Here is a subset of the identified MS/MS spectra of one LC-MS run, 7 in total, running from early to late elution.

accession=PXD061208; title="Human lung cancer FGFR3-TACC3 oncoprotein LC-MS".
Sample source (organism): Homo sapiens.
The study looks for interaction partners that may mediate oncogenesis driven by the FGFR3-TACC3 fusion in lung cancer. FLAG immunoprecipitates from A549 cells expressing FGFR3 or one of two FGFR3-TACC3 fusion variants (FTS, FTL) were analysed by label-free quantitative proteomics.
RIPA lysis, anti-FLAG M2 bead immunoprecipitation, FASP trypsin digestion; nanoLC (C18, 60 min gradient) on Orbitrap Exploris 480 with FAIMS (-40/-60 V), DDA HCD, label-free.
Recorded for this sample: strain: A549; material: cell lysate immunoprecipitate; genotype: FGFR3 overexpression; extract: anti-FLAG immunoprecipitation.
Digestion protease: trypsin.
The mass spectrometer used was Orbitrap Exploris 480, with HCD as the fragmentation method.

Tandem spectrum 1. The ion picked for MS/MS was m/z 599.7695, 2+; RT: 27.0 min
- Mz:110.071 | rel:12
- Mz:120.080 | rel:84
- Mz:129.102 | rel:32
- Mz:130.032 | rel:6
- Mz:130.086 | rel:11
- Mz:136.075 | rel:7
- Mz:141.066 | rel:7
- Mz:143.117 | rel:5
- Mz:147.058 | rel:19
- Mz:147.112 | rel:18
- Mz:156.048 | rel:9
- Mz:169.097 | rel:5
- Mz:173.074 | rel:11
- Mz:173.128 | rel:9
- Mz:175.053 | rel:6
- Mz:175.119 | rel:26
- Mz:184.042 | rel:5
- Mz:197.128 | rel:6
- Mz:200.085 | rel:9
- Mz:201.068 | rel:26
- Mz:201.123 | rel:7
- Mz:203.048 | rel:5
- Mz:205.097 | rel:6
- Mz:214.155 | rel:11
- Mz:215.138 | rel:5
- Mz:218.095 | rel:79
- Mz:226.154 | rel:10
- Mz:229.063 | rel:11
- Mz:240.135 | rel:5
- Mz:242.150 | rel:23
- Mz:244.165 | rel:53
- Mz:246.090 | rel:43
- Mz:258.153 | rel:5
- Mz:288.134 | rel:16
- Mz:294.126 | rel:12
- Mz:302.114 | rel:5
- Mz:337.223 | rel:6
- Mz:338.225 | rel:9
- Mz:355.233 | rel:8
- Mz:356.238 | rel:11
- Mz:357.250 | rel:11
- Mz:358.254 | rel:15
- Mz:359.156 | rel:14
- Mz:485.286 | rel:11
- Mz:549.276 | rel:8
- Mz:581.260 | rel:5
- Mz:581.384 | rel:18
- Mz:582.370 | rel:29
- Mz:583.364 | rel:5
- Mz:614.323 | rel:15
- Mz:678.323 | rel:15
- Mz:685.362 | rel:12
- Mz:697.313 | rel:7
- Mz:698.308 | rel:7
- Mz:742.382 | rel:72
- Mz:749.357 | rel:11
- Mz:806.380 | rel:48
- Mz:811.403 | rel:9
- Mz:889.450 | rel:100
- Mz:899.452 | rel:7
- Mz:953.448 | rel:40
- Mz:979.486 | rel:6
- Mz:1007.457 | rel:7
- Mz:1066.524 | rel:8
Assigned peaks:
| m/z | ion |
|---|---|
| 175.119 | y1 +R |
| 549.276 | y4 +NLM[+15.9949] |
| 678.323 | y5 +E |
| 749.357 | y6 +A |
| 806.380 | y7 +G |
| 953.448 | y8 +F |
| 246.090 | b2 +AC[+71.0371] |
| 258.153 | y2-CH4SO |
| 614.323 | y5-CH4SO |
| 685.362 | y6-CH4SO |
| 742.382 | y7-CH4SO |
| 889.450 | y8-CH4SO |
| 218.095 | a2 |
| 120.080 | F immonium |
Candidate sequences:
- AC[+71.0371]FGAENLM[+15.9949]R (confidence 90%)

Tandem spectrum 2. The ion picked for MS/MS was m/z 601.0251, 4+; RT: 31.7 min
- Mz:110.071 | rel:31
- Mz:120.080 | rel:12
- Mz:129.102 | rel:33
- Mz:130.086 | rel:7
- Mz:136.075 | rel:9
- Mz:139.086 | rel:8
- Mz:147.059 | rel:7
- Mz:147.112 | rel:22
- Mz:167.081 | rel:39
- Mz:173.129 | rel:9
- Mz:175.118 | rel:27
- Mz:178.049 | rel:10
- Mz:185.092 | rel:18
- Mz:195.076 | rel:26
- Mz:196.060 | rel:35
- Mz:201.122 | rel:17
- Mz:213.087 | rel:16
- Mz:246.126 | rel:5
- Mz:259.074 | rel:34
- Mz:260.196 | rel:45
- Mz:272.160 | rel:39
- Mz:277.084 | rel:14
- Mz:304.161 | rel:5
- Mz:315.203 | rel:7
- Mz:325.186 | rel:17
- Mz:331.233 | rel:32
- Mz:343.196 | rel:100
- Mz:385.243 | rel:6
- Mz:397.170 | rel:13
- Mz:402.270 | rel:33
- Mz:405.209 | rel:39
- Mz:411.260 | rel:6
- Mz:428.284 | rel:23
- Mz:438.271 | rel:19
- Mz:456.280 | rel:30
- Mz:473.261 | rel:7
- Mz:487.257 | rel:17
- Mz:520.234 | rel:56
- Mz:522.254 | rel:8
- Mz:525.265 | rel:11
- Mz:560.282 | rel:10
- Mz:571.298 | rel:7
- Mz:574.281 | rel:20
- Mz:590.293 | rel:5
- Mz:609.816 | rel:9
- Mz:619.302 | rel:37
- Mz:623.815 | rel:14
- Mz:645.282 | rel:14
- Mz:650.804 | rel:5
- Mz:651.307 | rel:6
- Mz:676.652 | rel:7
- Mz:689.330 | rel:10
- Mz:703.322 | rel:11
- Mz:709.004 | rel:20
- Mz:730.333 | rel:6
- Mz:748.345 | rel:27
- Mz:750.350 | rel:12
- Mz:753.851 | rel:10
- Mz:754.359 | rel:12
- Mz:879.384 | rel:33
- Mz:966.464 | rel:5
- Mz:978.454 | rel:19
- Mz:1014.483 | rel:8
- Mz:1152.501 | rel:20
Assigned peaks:
| m/z | ion |
|---|---|
| 175.118 | y1 +R |
| 304.161 | y2 +E |
| 405.209 | y3 +T |
| 520.234 | y4 +D |
| 619.302 | y5 +V |
| 748.345 | y6 +E |
| 879.384 | y7 +M |
| 978.454 | y8 +V |
| 1152.501 | y9 +C[+71.0371] |
| 645.282 | y10²⁺ +H |
| 750.350 | y12²⁺ +PL |
| 1014.483 | y17²⁺ |
| 676.652 | y17³⁺ |
| 709.004 | y18³⁺ +P |
| 277.084 | b2 +EM[+15.9949] |
| 730.333 | y6-H2O |
| 213.087 | b2-CH4SO |
| 259.074 | b2-H2O |
| 397.170 | internal PPSD |
| 525.265 | internal PPSDK |
| 110.071 | H immonium |
Candidate sequences:
- EM[+15.9949]PPSDKTPLHC[+71.0371]VMEVDTER (confidence 90%)

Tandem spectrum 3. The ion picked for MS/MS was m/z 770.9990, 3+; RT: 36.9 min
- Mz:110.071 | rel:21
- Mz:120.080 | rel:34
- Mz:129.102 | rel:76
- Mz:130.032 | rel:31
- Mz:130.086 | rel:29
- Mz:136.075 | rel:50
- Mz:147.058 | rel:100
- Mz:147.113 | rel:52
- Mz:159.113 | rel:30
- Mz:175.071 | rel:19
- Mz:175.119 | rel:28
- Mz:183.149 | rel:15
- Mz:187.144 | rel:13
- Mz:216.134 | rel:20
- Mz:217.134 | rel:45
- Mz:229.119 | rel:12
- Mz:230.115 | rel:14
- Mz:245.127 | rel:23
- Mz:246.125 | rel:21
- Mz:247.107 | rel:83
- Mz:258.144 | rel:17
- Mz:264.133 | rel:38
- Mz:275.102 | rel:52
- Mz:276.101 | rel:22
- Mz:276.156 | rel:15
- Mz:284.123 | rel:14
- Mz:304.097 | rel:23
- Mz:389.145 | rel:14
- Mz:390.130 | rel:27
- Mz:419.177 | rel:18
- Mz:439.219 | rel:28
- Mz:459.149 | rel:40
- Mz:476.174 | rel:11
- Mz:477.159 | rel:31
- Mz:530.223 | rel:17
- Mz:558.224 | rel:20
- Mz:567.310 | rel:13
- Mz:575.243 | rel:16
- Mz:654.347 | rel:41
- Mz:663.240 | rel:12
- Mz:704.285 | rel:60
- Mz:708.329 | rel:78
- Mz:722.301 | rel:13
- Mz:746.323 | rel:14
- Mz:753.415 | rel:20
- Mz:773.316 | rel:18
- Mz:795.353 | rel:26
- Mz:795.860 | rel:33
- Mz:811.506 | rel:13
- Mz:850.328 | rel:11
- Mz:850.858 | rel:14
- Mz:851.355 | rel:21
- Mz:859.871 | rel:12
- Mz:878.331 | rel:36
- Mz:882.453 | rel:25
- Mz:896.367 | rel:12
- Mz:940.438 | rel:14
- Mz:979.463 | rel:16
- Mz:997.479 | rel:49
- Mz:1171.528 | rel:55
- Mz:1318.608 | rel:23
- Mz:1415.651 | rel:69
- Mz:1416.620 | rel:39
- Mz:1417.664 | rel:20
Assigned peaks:
| m/z | ion |
|---|---|
| 147.113 | y1 +K |
| 276.156 | y2 +E |
| 439.219 | y3 +Y |
| 567.310 | y4 +K |
| 654.347 | y5 +S |
| 753.415 | y6 +V |
| 882.453 | y7 +E |
| 997.479 | y8 +D |
| 1171.528 | y9 +C[+71.0371] |
| 1318.608 | y10 +F |
| 1415.651 | y11 +P |
| 708.329 | y11²⁺ |
| 795.353 | y12²⁺ +C[+71.0371] |
| 859.871 | y13²⁺ +E |
| 722.301 | b6 |
| 129.102 | y1-H2O |
| 130.086 | y1-NH3 |
| 258.144 | y2-H2O |
| 979.463 | y8-H2O |
| 850.858 | y13-H2O²⁺ |
| 851.355 | y13-NH3²⁺ |
| 275.102 | b2-NH3 |
| 389.145 | b3-H2O |
| 390.130 | b3-NH3 |
| 476.174 | b4-H2O |
| 477.159 | b4-NH3 |
| 575.243 | b5-H2O |
| 704.285 | b6-H2O |
| 878.331 | b7-H2O |
| 264.133 | a2 |
| 216.134 | internal SK |
| 217.134 | internal PF-CO |
| 229.119 | internal VE |
| 245.127 | internal PF |
| 276.101 | internal EC[+71.0371]-CO |
| 304.097 | internal EC[+71.0371] |
| 419.177 | internal C[+71.0371]PF |
| 663.240 | internal PFC[+71.0371]DE |
| 120.080 | F immonium |
| 136.075 | Y immonium |
| 795.860 | y12²⁺ 13C |
Candidate sequences:
- QYDSVEC[+71.0371]PFC[+71.0371]DEVSKYEK (confidence 90%)

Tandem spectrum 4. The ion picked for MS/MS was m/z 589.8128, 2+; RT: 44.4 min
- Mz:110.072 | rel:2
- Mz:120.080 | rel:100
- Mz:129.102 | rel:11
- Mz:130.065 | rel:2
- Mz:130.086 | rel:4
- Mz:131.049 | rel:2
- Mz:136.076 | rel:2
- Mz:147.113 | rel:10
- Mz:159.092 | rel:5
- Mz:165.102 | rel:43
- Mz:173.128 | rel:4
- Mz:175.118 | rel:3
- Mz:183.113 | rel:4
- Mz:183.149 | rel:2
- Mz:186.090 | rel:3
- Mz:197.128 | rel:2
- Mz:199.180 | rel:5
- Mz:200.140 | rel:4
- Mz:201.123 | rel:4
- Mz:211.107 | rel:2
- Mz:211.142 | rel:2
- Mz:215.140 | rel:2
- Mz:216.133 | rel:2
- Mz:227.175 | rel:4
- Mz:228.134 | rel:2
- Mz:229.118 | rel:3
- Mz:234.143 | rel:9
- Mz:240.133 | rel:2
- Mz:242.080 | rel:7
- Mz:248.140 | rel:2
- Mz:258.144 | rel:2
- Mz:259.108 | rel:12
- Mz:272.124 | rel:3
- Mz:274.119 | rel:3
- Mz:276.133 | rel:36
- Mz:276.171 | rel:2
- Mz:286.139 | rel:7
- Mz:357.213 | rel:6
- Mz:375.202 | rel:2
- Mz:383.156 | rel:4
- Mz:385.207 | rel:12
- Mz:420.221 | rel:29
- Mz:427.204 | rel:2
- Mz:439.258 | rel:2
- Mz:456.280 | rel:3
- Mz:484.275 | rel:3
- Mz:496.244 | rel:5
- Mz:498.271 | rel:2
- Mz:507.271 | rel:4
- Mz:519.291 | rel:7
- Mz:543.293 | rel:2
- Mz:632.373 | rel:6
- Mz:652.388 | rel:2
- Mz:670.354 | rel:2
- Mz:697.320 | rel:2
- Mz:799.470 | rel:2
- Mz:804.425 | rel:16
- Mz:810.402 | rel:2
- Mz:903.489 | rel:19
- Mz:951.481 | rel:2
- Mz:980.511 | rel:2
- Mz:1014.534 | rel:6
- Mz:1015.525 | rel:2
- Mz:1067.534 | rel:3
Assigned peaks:
| m/z | ion |
|---|---|
| 147.113 | y1 +K |
| 234.143 | y2 +S |
| 420.221 | y3 +W |
| 519.291 | y4 +V |
| 632.373 | y5 +L |
| 804.425 | y7 +GD |
| 903.489 | y8 +V |
| 276.133 | b2 +FQ |
| 375.202 | b3 +V |
| 129.102 | y1-H2O |
| 130.086 | y1-NH3 |
| 216.133 | y2-H2O |
| 507.271 | y9-H2O²⁺ |
| 259.108 | b2-NH3 |
| 248.140 | a2 |
| 200.140 | internal QV-CO |
| 201.123 | internal DL-CO |
| 228.134 | internal QV |
| 229.118 | internal DL |
| 272.124 | internal VGD |
| 274.119 | internal WS |
| 286.139 | internal GDL |
| 385.207 | internal VGDL |
| 120.080 | F immonium |
| 159.092 | W immonium |
Candidate sequences:
- FQVGDLVWSK (confidence 99%)
Error: -1.8 ppm

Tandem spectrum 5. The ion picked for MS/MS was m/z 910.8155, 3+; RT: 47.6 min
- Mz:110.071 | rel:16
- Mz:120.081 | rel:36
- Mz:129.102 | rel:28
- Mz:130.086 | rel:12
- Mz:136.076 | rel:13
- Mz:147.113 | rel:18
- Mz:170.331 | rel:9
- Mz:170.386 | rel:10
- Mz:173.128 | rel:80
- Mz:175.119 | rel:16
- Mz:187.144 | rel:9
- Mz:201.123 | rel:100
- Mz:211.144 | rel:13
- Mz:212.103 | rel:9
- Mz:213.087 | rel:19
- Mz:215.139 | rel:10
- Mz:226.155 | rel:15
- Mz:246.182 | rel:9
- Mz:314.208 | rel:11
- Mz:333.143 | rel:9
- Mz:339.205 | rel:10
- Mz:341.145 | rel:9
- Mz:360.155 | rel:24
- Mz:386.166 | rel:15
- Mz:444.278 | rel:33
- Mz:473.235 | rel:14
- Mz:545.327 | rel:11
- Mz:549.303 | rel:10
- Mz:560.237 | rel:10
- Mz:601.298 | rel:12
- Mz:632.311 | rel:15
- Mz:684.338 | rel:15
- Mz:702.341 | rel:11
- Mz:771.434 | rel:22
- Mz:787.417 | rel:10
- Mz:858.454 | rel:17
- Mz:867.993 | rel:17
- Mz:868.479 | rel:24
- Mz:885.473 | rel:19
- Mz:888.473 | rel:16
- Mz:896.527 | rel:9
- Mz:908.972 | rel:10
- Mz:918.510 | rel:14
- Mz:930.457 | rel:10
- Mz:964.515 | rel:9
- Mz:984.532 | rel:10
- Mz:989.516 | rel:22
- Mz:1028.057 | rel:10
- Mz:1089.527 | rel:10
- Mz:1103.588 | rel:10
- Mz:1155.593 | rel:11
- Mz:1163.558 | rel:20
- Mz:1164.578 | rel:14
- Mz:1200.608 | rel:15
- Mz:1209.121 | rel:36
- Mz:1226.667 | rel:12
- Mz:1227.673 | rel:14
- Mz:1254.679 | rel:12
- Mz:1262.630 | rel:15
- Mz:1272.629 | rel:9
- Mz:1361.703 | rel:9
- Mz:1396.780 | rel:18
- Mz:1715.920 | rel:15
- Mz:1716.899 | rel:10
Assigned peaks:
| m/z | ion |
|---|---|
| 147.113 | y1 +K |
| 246.182 | y2 +V |
| 444.278 | y4 +PT |
| 545.327 | y5 +T |
| 787.417 | y7 +QN |
| 888.473 | y8 +T |
| 989.516 | y9 +T |
| 1163.558 | y10 +C[+71.0371] |
| 1262.630 | y11 +V |
| 1361.703 | y12 +V |
| 1715.920 | y15 +PKE |
| 858.454 | y15²⁺ |
| 908.972 | y16²⁺ +T |
| 1209.121 | y21²⁺ |
| 201.123 | b2 +SL |
| 314.208 | b3 +L |
| 129.102 | y1-H2O |
| 130.086 | y1-NH3 |
| 1200.608 | y21-NH3²⁺ |
| 173.128 | a2 |
| 211.144 | internal LP |
| 213.087 | internal PD |
| 226.155 | internal PK |
| 360.155 | internal PDF |
| 473.235 | internal LPDF |
| 601.298 | internal PDFLQ |
| 702.341 | internal PDFLQT |
| 120.081 | F immonium |
Candidate sequences:
- SLLPDFLQTPKEVVC[+71.0371]TTQNTPTVK (confidence 90%)

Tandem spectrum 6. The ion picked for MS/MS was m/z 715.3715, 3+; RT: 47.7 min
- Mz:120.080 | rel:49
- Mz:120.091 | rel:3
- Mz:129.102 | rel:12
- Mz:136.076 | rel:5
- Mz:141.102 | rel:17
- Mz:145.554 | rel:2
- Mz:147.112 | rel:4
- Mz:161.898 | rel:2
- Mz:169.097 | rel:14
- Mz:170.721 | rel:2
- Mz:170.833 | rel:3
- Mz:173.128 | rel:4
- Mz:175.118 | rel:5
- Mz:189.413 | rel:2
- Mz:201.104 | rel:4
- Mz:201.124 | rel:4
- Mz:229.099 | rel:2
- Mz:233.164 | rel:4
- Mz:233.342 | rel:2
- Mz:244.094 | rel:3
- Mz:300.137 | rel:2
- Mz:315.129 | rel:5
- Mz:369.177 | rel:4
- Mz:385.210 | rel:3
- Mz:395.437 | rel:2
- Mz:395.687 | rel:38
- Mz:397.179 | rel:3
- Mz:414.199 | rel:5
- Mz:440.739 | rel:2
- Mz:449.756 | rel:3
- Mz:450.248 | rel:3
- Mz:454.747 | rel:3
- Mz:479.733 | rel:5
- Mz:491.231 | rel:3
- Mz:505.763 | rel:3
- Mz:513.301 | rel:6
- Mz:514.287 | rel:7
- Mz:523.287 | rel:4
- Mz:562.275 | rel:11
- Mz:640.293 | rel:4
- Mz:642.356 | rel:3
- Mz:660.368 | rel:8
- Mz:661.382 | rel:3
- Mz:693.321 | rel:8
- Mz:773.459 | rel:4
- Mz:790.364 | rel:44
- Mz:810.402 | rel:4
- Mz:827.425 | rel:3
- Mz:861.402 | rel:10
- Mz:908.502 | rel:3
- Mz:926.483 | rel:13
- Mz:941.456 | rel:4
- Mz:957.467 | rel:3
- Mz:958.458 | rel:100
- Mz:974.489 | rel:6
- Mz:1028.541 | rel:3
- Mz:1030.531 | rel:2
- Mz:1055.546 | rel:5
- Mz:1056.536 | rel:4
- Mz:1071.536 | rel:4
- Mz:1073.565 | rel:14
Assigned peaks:
| m/z | ion |
|---|---|
| 175.118 | y1 +R |
| 491.231 | y4 +QGM |
| 562.275 | y5 +A |
| 693.321 | y6 +M |
| 790.364 | y7 +P |
| 395.687 | y7²⁺ |
| 861.402 | y8 +A |
| 958.458 | y9 +P |
| 479.733 | y9²⁺ |
| 1071.536 | y10 +I |
| 244.094 | b2 +QD |
| 315.129 | b3 +A |
| 414.199 | b4 +V |
| 827.425 | b8 |
| 926.483 | b9 +V |
| 1073.565 | b10 +F |
| 642.356 | b12²⁺ +IP |
| 397.179 | b4-NH3 |
| 640.293 | b6-NH3 |
| 810.402 | b8-NH3 |
| 908.502 | b9-H2O |
| 454.747 | b9-H2O²⁺ |
| 1055.546 | b10-H2O |
| 1056.536 | b10-NH3 |
| 141.102 | internal PA-CO |
| 169.097 | internal PA |
| 201.104 | internal PM-CO |
| 229.099 | internal PM |
| 300.137 | internal APM |
| 385.210 | internal DLGV |
| 120.080 | F immonium |
Candidate sequences:
- QDAVKDLGVFIPAPMAQGMR (confidence 99%)
Error: +0.4 ppm

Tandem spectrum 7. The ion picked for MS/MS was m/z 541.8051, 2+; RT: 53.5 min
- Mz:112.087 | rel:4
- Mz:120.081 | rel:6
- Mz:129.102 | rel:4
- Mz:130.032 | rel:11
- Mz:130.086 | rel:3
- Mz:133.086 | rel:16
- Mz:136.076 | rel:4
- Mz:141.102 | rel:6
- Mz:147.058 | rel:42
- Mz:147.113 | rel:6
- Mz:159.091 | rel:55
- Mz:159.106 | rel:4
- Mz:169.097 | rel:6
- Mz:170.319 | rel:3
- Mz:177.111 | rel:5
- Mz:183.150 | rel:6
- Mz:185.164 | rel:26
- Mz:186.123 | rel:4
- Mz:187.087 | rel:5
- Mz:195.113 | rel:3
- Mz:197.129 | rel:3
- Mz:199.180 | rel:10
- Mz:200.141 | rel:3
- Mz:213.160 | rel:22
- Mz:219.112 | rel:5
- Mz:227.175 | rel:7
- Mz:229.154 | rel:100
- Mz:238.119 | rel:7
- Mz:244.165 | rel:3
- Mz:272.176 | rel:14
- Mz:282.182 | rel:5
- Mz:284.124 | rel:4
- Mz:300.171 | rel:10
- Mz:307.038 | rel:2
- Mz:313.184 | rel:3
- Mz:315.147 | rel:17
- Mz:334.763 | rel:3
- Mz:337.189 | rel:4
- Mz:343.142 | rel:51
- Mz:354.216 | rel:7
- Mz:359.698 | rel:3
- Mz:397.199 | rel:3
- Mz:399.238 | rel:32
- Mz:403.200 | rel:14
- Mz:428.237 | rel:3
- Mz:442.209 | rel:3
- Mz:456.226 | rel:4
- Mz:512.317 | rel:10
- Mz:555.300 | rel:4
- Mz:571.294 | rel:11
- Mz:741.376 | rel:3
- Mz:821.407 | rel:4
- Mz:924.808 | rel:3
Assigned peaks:
| m/z | ion |
|---|---|
| 229.154 | y2 +PL |
| 403.200 | y3 +C[+71.0371] |
| 571.294 | y5 +PA |
| 213.160 | b2 +VL |
| 399.238 | b3 +W |
| 512.317 | b4 +I |
| 456.226 | y4-H2O |
| 185.164 | a2 |
| 141.102 | internal PA-CO |
| 169.097 | internal PA |
| 272.176 | internal LW-CO |
| 282.182 | internal IPA |
| 300.171 | internal LW |
| 343.142 | internal PAC[+71.0371] |
| 159.091 | W immonium |
Candidate sequences:
- VLWIPAC[+71.0371]PL (confidence 90%)